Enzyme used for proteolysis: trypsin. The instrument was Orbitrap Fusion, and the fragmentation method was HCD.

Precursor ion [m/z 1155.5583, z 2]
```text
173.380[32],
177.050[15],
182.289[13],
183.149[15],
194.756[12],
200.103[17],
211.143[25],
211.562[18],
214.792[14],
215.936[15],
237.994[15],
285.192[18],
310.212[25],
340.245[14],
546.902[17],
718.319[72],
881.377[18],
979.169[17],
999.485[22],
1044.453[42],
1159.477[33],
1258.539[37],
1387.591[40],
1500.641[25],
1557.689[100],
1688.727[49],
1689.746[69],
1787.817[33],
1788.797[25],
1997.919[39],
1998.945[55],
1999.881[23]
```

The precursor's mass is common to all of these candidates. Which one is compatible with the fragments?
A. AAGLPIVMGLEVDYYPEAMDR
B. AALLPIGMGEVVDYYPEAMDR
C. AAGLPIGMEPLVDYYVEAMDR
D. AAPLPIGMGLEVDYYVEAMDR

A
Series b and y, matched ions: 13 for A, 5 for B, 4 for C and 0 for D.

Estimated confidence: secure
What each peak is:
* 718.319 = y6
* 881.377 = y7
* 1044.453 = y8
* 1159.477 = y9
* 1258.539 = y10
* 1387.591 = y11
* 1500.641 = y12
* 1557.689 = y13
* 1688.727 = y14
* 1787.817 = y15
* 1997.919 = y17
* 999.485 = y17++
* 200.103 = b3
* 183.149 = int(LP-CO)
* 211.143 = int(LP)
* 310.212 = int(PIV)